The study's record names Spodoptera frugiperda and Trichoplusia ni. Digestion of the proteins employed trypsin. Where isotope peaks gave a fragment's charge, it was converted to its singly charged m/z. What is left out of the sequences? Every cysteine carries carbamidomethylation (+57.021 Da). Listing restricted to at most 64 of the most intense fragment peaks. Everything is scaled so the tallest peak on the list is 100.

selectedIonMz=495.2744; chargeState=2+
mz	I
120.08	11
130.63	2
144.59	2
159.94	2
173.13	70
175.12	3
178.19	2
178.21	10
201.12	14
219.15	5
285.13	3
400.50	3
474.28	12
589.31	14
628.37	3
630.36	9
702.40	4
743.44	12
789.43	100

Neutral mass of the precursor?
Neutral mass = 2 × (m/z − 1.00728) = 988.534 Da.

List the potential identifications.
SISLDLWR
Posterior probability: 98%

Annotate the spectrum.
[(175.12, "y1"), (474.28, "y3"), (589.31, "y4"), (702.40, "y5"), (789.43, "y6"), (201.12, "b2"), (173.13, "a2")]

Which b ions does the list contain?
b2.

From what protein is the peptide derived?
SFRICE_023143 (SFRICE_023143, A0A2H1VZ11, Spodoptera frugiperda), residues 882 to 889; the same sequence is also encoded elsewhere (other genes: 1).